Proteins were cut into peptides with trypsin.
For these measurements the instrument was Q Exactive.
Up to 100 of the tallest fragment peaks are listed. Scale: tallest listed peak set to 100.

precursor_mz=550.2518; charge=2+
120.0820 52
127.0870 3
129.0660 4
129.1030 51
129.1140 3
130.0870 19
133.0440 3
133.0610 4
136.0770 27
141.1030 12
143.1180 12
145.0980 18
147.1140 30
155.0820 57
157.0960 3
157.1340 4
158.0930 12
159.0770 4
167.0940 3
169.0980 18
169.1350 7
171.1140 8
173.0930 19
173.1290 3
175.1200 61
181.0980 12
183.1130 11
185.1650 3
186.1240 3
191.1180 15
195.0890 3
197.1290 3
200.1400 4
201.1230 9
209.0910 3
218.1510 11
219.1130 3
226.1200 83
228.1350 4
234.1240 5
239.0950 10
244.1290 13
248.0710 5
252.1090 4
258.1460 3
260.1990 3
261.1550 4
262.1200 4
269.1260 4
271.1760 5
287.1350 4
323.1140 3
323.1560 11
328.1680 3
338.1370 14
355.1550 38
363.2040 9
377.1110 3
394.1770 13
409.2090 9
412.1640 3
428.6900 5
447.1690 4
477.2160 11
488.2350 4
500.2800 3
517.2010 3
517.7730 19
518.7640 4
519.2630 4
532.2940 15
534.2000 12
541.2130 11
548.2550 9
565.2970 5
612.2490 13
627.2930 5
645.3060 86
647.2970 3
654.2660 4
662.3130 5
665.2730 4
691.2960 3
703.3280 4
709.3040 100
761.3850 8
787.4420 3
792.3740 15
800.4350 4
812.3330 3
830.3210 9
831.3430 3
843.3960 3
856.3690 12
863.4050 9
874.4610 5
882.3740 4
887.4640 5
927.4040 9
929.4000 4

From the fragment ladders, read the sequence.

Precursor: m/z 550.2518; charge: 2+; neutral mass: 1098.489 Da.

The y series goes from the C-terminus, and its starting value is water plus a proton (19.018):
y1 147.1140: +128.0962 = K
y3 394.1770: +247.0630 = a gap consistent with C(+57.02) + S
y4 541.2130: +147.0360 = M(+15.99)
y5 612.2490: +71.0360 = A
y6 709.3040: +97.0550 = P
y7 856.3690: +147.0650 = F
y8 927.4040: +71.0350 = A
Subtracting the last y ion from MH+: 172.09 = a gap consistent with A + T

The b series is read from the N-terminus and starts from a proton (1.007):
b2 173.0930: +172.0857 = a gap consistent with A + T
b3 244.1290: +71.0360 = A

Reading, N- to C-terminus: [172.0857 Da]AFPAM[Oxidation][247.0630 Da]K (unresolved stretches are given as masses).

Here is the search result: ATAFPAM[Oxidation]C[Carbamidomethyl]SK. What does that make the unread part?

AT weighs 172.085, for the gap of 172.0857.
C[Carbamidomethyl]S weighs 247.063, for the gap of 247.0630.
Peptide mass: 1098.484 Da (calculated).

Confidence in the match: confident
Annotation:
120.0820 F immonium
129.1030 y1-H2O
130.0870 y1-NH3
133.0440 C(cam) immonium
141.1030 int(PA-CO)
145.0980 a2
147.1140 y1
155.0820 b2-H2O
169.0980 int(PA)
173.0930 b2
191.1180 int(AF-CO)
219.1130 int(AF)
226.1200 b3-H2O
244.1290 b3
248.0710 int(C[Carbamidomethyl]S)
323.1560 y6-CH4SO²⁺
355.1550 y6²⁺
394.1770 y3
428.6900 y7²⁺
477.2160 y4-CH4SO
541.2130 y4
548.2550 y5-CH4SO
612.2490 y5
645.3060 y6-CH4SO
691.2960 y6-H2O
709.3040 y6
792.3740 y7-CH4SO
856.3690 y7
927.4040 y8